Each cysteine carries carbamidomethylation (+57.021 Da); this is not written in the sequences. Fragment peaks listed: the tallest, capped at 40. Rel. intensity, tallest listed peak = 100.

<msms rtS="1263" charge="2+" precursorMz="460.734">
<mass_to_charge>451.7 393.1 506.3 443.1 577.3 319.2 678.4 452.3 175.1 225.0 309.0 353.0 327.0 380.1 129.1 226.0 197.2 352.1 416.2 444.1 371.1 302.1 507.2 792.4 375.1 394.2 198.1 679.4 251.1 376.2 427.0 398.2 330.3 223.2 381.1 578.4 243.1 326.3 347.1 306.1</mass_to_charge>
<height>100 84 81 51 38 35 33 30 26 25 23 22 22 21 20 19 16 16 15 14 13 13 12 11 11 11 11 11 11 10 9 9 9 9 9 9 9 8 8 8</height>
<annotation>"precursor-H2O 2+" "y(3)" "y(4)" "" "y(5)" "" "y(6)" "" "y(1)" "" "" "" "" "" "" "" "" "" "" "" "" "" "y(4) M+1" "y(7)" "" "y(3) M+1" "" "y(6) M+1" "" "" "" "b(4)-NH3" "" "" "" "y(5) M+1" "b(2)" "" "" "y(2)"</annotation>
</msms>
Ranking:
1. QNTALSMR, 99%
PTMs: none | Molecular formula: C36H65N13O13S | Theoretical neutral mass: 919.4546 Da | Explained intensity: 49% | Bond coverage: 7 of 7 | Neutral mass: 919.453 Da | Stretches of unproven order: none

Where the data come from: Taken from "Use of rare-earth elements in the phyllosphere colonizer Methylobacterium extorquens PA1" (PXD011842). The sample originates from Methylorubrum extorquens PA1. Digested with trypsin. MS instrument: Orbitrap Fusion | fragmentation: HCD. MS2 resolution: low (0.5 m/z tolerance).